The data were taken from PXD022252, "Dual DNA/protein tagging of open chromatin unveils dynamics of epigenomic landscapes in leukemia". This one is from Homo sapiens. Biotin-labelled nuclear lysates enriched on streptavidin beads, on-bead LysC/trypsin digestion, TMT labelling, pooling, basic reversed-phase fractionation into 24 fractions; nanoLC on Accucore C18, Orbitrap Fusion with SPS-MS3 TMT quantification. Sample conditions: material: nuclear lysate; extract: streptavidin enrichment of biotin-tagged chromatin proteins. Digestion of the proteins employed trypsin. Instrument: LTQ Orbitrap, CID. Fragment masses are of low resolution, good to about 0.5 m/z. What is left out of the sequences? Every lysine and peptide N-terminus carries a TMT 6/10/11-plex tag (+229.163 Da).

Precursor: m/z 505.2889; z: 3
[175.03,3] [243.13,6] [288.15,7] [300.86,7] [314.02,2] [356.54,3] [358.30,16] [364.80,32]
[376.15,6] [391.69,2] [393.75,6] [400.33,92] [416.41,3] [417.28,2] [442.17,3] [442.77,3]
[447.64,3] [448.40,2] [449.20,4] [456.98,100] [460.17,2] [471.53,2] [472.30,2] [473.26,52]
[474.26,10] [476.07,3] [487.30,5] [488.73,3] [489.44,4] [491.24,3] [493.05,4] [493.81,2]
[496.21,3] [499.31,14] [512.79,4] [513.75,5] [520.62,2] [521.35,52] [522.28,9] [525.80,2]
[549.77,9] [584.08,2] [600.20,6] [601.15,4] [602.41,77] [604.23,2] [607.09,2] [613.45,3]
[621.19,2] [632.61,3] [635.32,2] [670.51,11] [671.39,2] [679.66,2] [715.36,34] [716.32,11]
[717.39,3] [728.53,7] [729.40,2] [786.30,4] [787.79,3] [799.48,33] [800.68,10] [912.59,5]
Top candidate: ELQQALEGQLR, 99%
Modifications: only the fixed ones
Mass error: -0.9 ppm
Bond coverage: 8 of 10
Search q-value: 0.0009
Protein match: Differentially expressed in FDCP 6 homolog (DEF6, Q9H4E7)
Residues: 391-401
Organism: Homo sapiens
Observed mass: 1512.845 Da
Annotated peaks: y1 (175.03), y2 (288.15), y6^2 (358.30), b4^2 (364.80), y7^2 (393.75), b5^2 (400.33), b6^2 (456.98), b2 (472.30), y4 (473.26), y4 M+1 (474.26), precursor-18^3 (499.31), b7^2 (521.35), b8^2 (549.77), y5 (602.41), b10^2 (670.51), y6 (715.36), y6 M+1 (716.32), b4 (728.53), b4 M+1 (729.40), b5 (799.48), b5 M+1 (800.68), b6 (912.59)